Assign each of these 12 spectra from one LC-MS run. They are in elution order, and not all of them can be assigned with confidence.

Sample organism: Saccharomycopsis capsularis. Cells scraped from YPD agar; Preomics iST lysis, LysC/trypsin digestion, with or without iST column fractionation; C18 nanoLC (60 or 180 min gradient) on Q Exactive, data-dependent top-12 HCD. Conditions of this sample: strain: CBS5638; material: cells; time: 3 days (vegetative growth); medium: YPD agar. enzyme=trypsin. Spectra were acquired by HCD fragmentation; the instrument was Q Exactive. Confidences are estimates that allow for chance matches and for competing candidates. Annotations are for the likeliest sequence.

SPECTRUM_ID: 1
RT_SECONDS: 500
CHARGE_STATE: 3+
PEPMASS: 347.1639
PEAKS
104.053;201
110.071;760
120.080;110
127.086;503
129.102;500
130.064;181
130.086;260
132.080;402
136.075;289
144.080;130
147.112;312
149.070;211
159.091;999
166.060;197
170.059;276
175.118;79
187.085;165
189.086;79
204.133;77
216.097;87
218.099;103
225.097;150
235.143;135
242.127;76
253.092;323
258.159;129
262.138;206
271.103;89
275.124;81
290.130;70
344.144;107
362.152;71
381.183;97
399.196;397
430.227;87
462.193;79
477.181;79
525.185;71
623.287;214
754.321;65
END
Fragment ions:
ion	m/z
immonium W	159.091
immonium H	110.071
y1-H2O	129.102
y3	399.196
int. HD	253.092
y1	147.112
y1-NH3	130.086
y5	623.287
y2	262.138
immonium M	104.053
int. SH	225.097
a2	258.159
int. SHH-H2O	344.144
y3-H2O	381.183
int. HH	275.124
int. SHHD	477.181
y7-NH3²⁺	462.193
int. SHH	362.152
y6	754.321
Proposed sequence: VWMSHHDK (confident)
Cleavages seen: 5 of 7 | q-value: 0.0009 | Specificity: one end was not made by the enzyme

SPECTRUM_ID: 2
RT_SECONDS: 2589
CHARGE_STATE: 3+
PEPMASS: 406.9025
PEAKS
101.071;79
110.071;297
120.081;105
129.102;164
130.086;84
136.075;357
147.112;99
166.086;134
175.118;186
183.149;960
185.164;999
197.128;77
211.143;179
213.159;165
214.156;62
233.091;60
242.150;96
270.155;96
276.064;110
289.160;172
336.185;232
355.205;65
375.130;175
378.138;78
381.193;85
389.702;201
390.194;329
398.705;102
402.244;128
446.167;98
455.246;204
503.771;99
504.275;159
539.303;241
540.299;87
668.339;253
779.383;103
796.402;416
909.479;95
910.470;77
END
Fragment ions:
ion	m/z
a2	185.164
int. PI-CO	183.149
y6	796.402
y6-NH3²⁺	390.194
immonium H	110.071
y5	668.339
y4	539.303
y8³⁺	336.185
y7²⁺	455.246
y6-H2O²⁺	389.702
y1	175.118
int. PI	211.143
y2	289.160
b2	213.159
y3	402.244
y6-NH3	779.383
y6²⁺	398.705
y8²⁺	503.771
int. IQ	242.150
y4²⁺	270.155
y7	909.479
immonium Q	101.071
int. VP	197.128
int. IQ-CO	214.156
Proposed sequence: LVPIQEHINR (confident)
Cleavages seen: 8 of 9 | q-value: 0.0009 | Specificity: one end was not made by the enzyme

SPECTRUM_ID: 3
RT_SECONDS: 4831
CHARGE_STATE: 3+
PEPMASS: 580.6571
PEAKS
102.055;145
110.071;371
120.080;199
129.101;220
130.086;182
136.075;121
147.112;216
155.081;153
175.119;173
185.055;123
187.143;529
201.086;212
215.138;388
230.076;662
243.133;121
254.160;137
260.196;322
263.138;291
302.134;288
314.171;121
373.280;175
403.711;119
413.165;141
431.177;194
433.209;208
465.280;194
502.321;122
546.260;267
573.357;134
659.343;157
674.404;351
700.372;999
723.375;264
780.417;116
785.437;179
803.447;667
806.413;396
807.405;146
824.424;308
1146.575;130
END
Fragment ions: none made
Proposed sequence: unassigned

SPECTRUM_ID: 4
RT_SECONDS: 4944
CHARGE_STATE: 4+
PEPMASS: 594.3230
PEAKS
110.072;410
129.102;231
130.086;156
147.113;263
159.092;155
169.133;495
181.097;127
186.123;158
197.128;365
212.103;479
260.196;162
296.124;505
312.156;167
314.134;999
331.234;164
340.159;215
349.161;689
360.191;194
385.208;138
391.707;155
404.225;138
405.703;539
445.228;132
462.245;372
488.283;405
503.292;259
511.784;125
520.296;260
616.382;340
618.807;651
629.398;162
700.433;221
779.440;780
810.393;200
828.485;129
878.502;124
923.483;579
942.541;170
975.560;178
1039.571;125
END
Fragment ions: none made
Proposed sequence: no peptide assigned

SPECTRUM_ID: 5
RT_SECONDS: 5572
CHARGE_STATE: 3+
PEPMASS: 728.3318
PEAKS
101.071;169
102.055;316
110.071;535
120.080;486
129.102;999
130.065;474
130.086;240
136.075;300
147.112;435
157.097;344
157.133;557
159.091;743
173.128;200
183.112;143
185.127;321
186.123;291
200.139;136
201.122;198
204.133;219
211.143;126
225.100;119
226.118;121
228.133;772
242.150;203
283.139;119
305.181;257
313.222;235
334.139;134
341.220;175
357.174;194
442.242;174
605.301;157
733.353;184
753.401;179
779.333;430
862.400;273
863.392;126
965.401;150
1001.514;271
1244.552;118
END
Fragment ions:
ion	m/z
y1-H2O	129.102
immonium W	159.091
immonium H	110.071
immonium F	120.080
y1	147.112
b7	779.333
immonium E	102.055
immonium Y	136.075
y7	862.400
y3	305.181
y1-NH3	130.086
y2-NH3	201.122
int. ENL	357.174
y6	733.353
y4	442.242
immonium Q	101.071
y5	605.301
b8	965.401
y2-H2O	200.139
int. GQ(+0.98)F	334.139
Proposed sequence: KMGQ(+0.98)FADWENLEQYHSAK (leaning)

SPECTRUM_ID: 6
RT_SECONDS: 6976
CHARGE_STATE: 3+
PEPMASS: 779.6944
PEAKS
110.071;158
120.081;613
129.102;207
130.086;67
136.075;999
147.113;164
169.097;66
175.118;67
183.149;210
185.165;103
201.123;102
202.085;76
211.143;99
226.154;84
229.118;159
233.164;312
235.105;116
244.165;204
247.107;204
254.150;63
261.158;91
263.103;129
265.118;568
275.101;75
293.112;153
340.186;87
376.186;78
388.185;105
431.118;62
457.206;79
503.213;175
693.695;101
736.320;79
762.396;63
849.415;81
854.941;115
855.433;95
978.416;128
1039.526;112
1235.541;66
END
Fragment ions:
ion	m/z
immonium Y	136.075
immonium F	120.081
a2	265.118
int. FL-CO	233.164
y1-H2O	129.102
y2	244.165
b4-H2O	503.213
y1	147.113
int. LD	229.118
immonium H	110.071
b2	293.112
int. DF	263.103
y8	978.416
int. AY	235.105
b3-H2O	388.185
int. LS	201.123
int. FL	261.158
y2-H2O	226.154
int. LDF	376.186
b2-H2O	275.101
y1-NH3	130.086
Proposed sequence: EYLDFLSAYSAVN(+0.98)QGHC(+57.02)HPK (doubtful) / EYLDFLSAYSAVNQ(+0.98)GHC(+57.02)HPK (doubtful)
The doubt is over which residue is modified.

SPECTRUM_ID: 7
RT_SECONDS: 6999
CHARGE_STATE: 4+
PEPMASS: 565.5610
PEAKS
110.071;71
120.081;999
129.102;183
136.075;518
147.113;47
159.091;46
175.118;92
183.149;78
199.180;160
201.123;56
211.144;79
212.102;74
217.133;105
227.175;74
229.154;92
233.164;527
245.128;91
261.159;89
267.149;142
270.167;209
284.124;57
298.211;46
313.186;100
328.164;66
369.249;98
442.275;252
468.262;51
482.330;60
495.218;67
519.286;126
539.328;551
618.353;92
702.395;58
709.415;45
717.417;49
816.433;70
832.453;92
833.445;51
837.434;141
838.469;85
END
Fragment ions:
ion	m/z
immonium F	120.081
y5	539.328
a2	233.164
immonium Y	136.075
y4	442.275
y5²⁺	270.167
int. PF-CO	217.133
int. PSK	313.186
y1	175.118
int. PF	245.128
b2	261.159
int. IP	211.144
int. IP-CO	183.149
y7	816.433
y6	702.395
int. LS	201.123
Proposed sequence: FIPSKPLSVEPFTNYPPLGR (fairly confident)
Cleavages seen: 6 of 19 | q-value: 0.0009

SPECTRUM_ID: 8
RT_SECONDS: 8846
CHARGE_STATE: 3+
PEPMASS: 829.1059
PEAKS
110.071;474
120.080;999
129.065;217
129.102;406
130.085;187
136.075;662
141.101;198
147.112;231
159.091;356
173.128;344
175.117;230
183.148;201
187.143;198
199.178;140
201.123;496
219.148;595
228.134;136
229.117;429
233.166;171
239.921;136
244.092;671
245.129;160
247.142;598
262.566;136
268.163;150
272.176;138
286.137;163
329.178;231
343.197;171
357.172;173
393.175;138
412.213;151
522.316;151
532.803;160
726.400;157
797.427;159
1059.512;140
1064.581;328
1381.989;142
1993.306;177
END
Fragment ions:
ion	m/z
immonium F	120.080
b3	244.092
immonium H	110.071
y10	1064.581
a4	329.178
y1	175.117
b2	129.065
b4	357.172
int. GDL	286.137
y10²⁺	532.803
y7	797.427
y6	726.400
y4	522.316
int. LPG	268.163
Proposed sequence: AGDLMIIDDHLNLPGLAGFHPLR (fairly confident)
Cleavages seen: 8 of 22 | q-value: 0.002

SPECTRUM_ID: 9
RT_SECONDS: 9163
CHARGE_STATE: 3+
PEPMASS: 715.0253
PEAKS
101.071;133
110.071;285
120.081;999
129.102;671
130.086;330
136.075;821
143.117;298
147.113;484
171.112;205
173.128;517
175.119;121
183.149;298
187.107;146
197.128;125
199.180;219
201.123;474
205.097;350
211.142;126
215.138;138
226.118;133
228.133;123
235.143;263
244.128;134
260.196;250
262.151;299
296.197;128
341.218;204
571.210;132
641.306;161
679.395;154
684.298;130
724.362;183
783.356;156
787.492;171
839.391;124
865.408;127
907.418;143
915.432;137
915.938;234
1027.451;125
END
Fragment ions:
ion	m/z
immonium F	120.081
y1-H2O	129.102
a2	173.128
y1	147.113
b2	201.123
y1-NH3	130.086
y2	260.196
y17²⁺+i	915.938
y17²⁺	915.432
b3-H2O	296.197
Proposed sequence: LSITAVEAFPVDAFSPEAIK + a calcium ion in place of two protons (+37.947 Da) (site open) (tentative)

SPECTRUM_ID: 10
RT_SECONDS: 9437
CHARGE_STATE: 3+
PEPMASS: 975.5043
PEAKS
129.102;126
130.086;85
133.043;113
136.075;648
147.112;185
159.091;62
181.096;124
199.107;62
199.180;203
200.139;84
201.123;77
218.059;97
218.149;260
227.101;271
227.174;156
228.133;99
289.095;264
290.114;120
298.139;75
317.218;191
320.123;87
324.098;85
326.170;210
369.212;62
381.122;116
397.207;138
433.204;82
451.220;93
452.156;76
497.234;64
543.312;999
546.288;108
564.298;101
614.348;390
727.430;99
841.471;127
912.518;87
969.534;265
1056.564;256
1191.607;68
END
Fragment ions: none made
Proposed sequence: no peptide assigned

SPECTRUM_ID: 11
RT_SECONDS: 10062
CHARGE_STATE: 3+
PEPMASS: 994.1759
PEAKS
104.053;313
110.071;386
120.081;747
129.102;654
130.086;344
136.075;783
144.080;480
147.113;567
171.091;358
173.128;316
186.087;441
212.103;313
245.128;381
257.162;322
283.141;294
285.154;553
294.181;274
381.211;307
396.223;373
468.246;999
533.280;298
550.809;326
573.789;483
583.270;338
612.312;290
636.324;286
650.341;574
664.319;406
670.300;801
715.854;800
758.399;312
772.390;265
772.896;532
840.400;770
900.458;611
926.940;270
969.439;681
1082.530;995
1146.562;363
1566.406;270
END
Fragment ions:
ion	m/z
y4	468.246
b14²⁺	715.854
immonium F	120.081
y1-H2O	129.102
b18²⁺	900.458
b13-NH3²⁺	650.341
y1	147.113
int. IGN	285.154
b15²⁺+i	772.896
b11²⁺	573.789
b6	664.319
immonium H	110.071
int. PANL	396.223
b11	1146.562
y1-NH3	130.086
immonium M	104.053
y3	381.211
int. PANLH	533.280
a6	636.324
y2	294.181
b15²⁺	772.390
Proposed sequence: MPANLHPLQSGIGNIANAVIEGLAESSFK with an M+2 precursor (leaning) / MPANLHPLQSGIGNIAN(+0.98)AVIEGLAESSFK with an M+1 precursor (doubtful)
A deamidated peptide is hard to tell from a heavier isotope of the unmodified one.

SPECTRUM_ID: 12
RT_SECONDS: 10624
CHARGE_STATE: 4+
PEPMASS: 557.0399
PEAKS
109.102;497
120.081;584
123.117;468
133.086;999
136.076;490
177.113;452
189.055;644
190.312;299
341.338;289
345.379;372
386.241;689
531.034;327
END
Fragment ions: none made
Proposed sequence: unidentified